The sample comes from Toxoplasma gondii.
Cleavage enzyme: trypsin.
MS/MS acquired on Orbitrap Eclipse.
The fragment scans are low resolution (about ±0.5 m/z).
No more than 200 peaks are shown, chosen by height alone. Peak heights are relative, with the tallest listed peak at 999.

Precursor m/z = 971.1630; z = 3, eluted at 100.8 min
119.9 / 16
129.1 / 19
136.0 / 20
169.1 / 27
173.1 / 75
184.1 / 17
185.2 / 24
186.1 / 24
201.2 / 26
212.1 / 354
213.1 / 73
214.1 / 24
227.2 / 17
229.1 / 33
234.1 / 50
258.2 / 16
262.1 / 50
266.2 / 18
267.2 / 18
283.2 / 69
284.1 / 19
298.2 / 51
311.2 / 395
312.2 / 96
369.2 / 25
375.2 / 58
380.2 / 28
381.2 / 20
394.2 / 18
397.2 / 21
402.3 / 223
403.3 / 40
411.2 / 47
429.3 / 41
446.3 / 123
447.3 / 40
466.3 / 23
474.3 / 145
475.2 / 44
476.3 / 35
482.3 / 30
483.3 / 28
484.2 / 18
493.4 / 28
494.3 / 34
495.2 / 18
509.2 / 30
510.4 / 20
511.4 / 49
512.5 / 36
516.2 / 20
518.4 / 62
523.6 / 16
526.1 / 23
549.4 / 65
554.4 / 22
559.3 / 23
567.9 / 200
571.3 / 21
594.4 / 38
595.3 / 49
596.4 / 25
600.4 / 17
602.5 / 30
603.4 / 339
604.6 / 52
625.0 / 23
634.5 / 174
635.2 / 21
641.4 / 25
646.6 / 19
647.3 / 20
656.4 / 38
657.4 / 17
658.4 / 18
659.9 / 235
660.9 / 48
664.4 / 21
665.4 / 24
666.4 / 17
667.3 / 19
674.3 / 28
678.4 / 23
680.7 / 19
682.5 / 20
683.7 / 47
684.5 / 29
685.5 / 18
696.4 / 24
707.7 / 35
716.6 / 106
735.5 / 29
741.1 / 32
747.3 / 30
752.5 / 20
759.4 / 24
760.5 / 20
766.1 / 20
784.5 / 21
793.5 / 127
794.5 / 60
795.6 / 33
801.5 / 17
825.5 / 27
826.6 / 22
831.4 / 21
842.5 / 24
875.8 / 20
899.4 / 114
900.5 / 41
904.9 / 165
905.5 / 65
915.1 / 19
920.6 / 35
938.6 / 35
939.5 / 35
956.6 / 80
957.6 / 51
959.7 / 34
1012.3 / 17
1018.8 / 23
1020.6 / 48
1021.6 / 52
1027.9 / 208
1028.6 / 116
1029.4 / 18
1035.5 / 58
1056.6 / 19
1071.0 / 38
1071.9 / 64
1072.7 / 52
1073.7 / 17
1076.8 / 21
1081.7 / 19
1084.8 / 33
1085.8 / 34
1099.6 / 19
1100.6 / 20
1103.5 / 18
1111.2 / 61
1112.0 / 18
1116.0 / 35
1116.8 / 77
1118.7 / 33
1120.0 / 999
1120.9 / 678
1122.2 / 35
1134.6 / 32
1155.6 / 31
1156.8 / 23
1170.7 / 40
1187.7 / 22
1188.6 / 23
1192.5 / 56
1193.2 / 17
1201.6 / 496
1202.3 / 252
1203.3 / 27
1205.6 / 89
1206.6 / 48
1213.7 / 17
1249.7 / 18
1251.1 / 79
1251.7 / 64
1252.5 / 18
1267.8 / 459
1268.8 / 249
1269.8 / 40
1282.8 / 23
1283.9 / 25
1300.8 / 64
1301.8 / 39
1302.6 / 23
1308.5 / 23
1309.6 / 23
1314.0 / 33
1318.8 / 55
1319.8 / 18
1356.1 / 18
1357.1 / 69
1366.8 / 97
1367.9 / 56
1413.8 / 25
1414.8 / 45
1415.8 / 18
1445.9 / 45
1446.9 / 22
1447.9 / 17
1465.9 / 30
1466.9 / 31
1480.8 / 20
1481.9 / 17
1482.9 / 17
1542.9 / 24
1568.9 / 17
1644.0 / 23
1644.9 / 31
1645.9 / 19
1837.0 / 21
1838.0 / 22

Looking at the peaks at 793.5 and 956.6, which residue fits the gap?
Gap 163.1: tyrosine (Y), residue mass 163.1.

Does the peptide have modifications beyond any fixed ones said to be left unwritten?
No, nothing to report.

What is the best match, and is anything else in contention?
  SLPNVYPSPEALTELSEKYPFFPASK: firm

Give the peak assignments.
234.1 -> y2 +SK; 402.3 -> y4 +PA; 549.4 -> y5 +F; 696.4 -> y6 +F; 793.5 -> y7 +P; 956.6 -> y8 +Y; 1300.8 -> y11 +SEK; 1413.8 -> y12 +L; 1542.9 -> y13 +E; 1644.0 -> y14 +T; 1027.9 -> y18²⁺; 1120.0 -> y20²⁺ +PS; 1201.6 -> y21²⁺ +Y; 904.9 -> y24³⁺ +PNV; 201.2 -> b2 +SL; 298.2 -> b3 +P; 511.4 -> b5 +NV; 674.3 -> b6 +Y; 1155.6 -> b11; 403.3 -> y4 isotope; 794.5 -> y7 isotope; 957.6 -> y8 isotope; 1301.8 -> y11 isotope

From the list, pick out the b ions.
b2, b3, b5, b6 and b11.

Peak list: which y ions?
y2, y4, y5, y6, y7, y8, y11, y12, y13, y14, y18, y20, y21 and y24.

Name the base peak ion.
At m/z 1120.0: y20²⁺, corresponding to the last 20 residues (PSPEALTELSEKYPFFPASK), charge 2+.

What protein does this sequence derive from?
Phytanoyl-CoA dioxygenase (PhyH) superfamily protein (TGME49_313970, S8EXT4), residues 275 to 300.